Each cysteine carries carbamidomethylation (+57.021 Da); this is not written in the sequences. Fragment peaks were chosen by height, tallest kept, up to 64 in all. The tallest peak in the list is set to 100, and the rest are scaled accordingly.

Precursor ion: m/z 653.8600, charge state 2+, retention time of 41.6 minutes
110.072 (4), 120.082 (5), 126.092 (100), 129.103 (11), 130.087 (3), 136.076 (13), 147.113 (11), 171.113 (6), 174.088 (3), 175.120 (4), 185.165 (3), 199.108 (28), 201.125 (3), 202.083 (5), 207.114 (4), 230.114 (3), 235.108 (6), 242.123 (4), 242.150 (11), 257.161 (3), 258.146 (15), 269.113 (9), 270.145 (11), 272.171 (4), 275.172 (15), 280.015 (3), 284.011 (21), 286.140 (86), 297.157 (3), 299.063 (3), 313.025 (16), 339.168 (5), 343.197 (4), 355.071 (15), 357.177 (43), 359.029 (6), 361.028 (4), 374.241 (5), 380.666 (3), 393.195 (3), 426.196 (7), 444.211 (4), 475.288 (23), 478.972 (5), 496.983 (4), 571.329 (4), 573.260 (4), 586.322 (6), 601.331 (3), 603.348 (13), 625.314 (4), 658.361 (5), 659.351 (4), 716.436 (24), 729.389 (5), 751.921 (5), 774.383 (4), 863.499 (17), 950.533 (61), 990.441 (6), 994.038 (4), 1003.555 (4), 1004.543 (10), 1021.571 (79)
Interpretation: [Acetyl]-DKASFLQTVQK [85%]
Modifications: acetylation on the N-terminus
Explained intensity: 61%
Bond coverage: 9 of 10
Organism: Homo sapiens
Precursor neutral mass: 1305.705 Da
Assigned peaks: {"286.14": "b(2)", "1021.57": "y(9)", "950.53": "y(8)", "357.18": "b(3)", "716.44": "y(6)", "475.29": "y(4)", "863.50": "y(7)", "275.17": "y(2)", "258.15": "a(2)", "603.35": "y(5)", "129.10": "y(1)-H2O", "242.15": "int. LQ", "147.11": "y(1)", "1004.54": "y(9)-NH3", "269.11": "b(2)-NH3", "426.20": "b(4)-H2O", "235.11": "int. SF", "586.32": "y(5)-NH3", "374.24": "y(3)", "339.17": "b(3)-H2O", "120.08": "F immonium", "207.11": "int. SF-CO", "1003.56": "y(9)-H2O", "343.20": "int. LQT", "444.21": "b(4)", "257.16": "y(2)-H2O", "230.11": "int. QT", "130.09": "y(1)-NH3", "201.13": "int. TV"}

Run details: Source organism: Homo sapiens. Digest: trypsin. The spectra were recorded with HCD fragmentation.